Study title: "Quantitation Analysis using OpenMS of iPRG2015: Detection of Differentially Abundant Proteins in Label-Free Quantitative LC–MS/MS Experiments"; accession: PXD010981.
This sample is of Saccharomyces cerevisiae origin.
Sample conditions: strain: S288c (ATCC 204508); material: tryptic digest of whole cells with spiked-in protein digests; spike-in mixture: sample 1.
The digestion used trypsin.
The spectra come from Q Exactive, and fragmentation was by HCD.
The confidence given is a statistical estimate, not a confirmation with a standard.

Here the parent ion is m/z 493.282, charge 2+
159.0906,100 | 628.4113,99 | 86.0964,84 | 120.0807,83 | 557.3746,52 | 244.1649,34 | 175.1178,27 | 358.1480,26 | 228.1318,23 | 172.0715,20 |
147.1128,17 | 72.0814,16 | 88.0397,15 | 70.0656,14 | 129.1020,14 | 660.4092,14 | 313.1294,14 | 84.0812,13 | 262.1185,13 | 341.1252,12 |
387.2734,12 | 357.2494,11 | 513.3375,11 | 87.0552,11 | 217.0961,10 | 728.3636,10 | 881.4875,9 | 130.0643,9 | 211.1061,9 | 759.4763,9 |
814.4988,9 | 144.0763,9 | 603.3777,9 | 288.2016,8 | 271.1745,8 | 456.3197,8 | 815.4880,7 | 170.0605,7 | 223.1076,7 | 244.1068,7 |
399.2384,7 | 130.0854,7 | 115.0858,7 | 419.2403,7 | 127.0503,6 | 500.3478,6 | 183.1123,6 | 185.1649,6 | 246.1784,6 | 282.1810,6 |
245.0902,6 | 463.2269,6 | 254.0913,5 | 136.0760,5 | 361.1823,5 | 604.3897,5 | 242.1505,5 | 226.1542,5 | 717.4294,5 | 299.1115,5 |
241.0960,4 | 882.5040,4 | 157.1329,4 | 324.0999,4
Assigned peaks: y1 +R = 175.1178; y2 +L = 288.2016; y3 +V = 387.2734; y4 +L = 500.3478; y5 +G = 557.3746; y6 +A = 628.4113; y7 +W = 814.4988; b2 +NG = 172.0715; b3 +W = 358.1480; y2-NH3 = 271.1745; y7-NH3++ = 399.2384; b3-NH3 = 341.1252; a1 = 87.0552; a2 = 144.0763; int(AGL) = 242.1505; int(GW) = 244.1068; Imm-V = 72.0814; Imm-L/I = 86.0964; Imm-W = 159.0906
Ranked matches: {"NGWAGLVLR": "confident"}
Modifications: none
Formula: C45H72N14O11
Theoretical neutral mass: 984.5505 Da
Explained intensity: 52%
Organism: Saccharomyces cerevisiae
Measured neutral mass: 984.549 Da